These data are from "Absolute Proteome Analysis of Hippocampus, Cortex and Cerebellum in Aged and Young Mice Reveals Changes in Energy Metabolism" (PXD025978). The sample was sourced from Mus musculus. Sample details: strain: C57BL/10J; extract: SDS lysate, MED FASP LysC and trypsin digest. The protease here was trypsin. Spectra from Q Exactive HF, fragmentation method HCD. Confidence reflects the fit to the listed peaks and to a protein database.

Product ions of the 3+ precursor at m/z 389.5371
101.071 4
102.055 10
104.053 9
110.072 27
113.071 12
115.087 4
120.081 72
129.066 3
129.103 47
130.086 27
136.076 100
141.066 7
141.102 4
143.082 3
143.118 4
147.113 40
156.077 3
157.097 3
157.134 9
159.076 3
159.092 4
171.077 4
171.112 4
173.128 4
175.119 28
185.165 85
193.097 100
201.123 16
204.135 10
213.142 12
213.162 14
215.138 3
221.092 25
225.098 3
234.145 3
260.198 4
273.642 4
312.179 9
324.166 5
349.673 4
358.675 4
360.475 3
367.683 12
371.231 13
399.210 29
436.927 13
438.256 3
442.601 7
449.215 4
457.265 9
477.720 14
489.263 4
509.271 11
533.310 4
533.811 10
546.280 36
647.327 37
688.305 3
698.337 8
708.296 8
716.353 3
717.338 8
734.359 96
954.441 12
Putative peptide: LVGYSTFSHR
Conf.: 0.99
Modified residues: none | Molecular formula: C53H79N15O15 | Calculated monoisotopic mass: 1165.5880 Da | Intensity explained: 72% | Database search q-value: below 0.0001 | Source protein: Mitochondrial intermediate peptidase (Mipep, A6H611) | Location: 293-302 | Organism: Mus musculus | Stretches of unproven order: L1-V2
Fragment assignments: imm. H 110.072 | imm. F 120.081 | VG-CO internal 129.103 | imm. Y 136.076 | VG internal 157.097 | y1+ 175.119 | a2+ 185.165 | GY-CO internal 193.097 | b2+ 213.162 | GY internal 221.092 | SH internal 225.098 | y4++ 273.642 | y2+ 312.179 | y5++ 324.166 | y6-H2O++ 358.675 | y6++ 367.683 | y3+ 399.210 | y7++ 449.215 | y8++ 477.720 | y4+ 546.280 | y5+ 647.327 | y6-H2O+ 716.353 | y6-NH3+ 717.338 | y6+ 734.359 | y8+ 954.441